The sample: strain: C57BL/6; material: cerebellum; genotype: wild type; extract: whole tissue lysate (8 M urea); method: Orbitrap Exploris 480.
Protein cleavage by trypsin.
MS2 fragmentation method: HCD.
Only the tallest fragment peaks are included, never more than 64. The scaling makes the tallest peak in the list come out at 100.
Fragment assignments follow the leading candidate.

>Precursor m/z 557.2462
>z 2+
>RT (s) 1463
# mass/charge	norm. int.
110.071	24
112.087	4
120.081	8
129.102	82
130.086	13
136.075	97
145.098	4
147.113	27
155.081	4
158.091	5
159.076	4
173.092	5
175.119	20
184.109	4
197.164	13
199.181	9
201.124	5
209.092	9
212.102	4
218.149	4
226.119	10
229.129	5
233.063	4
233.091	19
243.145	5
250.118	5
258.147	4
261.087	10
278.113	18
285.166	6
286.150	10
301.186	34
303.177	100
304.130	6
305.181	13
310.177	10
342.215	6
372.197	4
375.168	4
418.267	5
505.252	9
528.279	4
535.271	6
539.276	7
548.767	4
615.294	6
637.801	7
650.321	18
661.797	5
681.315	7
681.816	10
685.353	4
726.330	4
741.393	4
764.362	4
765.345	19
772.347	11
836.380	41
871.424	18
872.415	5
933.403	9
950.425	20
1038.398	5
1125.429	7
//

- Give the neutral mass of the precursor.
  By the relation M = (m/z − 1.00728) × 2, M is 1112.478 Da.

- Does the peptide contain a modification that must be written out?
  Modifications to report: none.

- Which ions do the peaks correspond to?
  {"y1 +K": 147.113, "y2 +A": 218.149, "y3 +S": 305.181, "y4 +L": 418.267, "y6 +CE": 650.321, "y7 +D": 765.345, "y8 +A": 836.380, "y9 +N": 950.425, "b2 +YN": 278.113, "y1-H2O": 129.102, "y1-NH3": 130.086, "y2-NH3": 201.124, "y9-NH3": 933.403, "b2-NH3": 261.087, "a2": 250.118, "imm(Y)": 136.075}

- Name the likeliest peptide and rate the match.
  YNADCELSAK
Confidence: almost certain, 99%

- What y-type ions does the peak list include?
  y1, y2, y3, y4, y6, y7, y8 and y9.

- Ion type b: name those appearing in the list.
  b2.

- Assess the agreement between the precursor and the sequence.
  Referenced to the computed m/z of 557.2477, the error is -2.7 ppm.

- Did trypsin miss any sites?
  No missed cleavages.